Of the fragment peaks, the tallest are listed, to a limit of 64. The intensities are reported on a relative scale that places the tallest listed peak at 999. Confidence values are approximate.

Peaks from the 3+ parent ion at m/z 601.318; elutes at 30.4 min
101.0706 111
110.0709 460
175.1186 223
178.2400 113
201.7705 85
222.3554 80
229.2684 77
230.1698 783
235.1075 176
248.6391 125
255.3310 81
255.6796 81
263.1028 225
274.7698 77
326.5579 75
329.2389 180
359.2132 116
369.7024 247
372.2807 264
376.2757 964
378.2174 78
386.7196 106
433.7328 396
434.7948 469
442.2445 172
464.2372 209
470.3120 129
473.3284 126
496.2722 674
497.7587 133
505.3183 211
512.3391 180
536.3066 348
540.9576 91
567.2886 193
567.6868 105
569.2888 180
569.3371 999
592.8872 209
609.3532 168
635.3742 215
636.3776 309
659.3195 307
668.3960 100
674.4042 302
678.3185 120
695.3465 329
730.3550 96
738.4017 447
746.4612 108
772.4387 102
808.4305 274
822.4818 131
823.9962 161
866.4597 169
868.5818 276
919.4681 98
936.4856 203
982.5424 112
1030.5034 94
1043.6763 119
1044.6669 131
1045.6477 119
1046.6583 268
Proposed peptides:
#1 (tmt)-EHIEQQIQTYQR 0.99
Formula: C75[13C]4H125N22[15N]O25
Calculated monoisotopic mass: 1800.9322 Da
Measured neutral mass: 1800.932 Da
Assignments: 101.0706 -> immonium Q | 110.0709 -> immonium H | 175.1186 -> y1 | 230.1698 -> whole tag | 248.6391 -> b2^2 | 359.2132 -> b1 | 369.7024 -> b4^2 | 433.7328 -> b5^2 | 496.2722 -> b2 | 497.7587 -> b6^2 | 567.2886 -> y4 | 609.3532 -> b3 | 678.3185 -> y5-NH3 | 695.3465 -> y5 | 738.4017 -> b4 | 808.4305 -> y6 | 866.4597 -> b5 | 919.4681 -> y7-NH3 | 936.4856 -> y7

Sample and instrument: The sample was prepared from Felis catus. The sample: material: kidney cortex. Proteolytic enzyme: trypsin. Source instrument: Orbitrap Fusion Lumos.